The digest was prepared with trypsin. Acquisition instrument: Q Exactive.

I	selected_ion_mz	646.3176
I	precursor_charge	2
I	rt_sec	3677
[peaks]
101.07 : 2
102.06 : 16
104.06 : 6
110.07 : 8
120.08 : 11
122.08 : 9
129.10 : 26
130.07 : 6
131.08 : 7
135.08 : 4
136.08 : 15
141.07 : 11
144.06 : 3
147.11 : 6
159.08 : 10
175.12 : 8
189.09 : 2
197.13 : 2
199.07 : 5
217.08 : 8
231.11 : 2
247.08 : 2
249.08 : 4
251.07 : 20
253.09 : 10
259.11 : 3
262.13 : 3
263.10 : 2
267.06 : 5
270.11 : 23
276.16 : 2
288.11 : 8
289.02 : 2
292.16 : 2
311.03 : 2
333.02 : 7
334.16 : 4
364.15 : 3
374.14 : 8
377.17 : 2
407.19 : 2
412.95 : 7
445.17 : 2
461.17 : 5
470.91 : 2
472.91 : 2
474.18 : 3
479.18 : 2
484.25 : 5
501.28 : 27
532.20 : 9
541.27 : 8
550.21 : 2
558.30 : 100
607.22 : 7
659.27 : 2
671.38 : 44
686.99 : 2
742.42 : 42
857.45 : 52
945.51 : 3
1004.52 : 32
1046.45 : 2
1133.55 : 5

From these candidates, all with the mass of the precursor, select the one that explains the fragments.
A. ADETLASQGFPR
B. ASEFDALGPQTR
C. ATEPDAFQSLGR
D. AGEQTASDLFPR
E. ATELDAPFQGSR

Answer: B
Ion types: b and y; matched: 1 for A, 9 for B, 1 for C, 1 for D and 1 for E.

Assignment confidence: confident
Peak identities: y1 (175.12), y4 (501.28), y5 (558.30), y6 (671.38), y7 (742.42), y8 (857.45), y9 (1004.52), b2 (159.08), b5 (550.21), y4-17 (484.25), y5-17 (541.27), b2-18 (141.07), b3-18 (270.11), b5-18 (532.20), a2 (131.08), internal SE-28 (189.09), internal SE-18 (199.07), internal SE (217.08), internal SEF (364.15), internal SEFD (479.18), Imm-Q (101.07), Imm-E (102.06), Imm-F (120.08)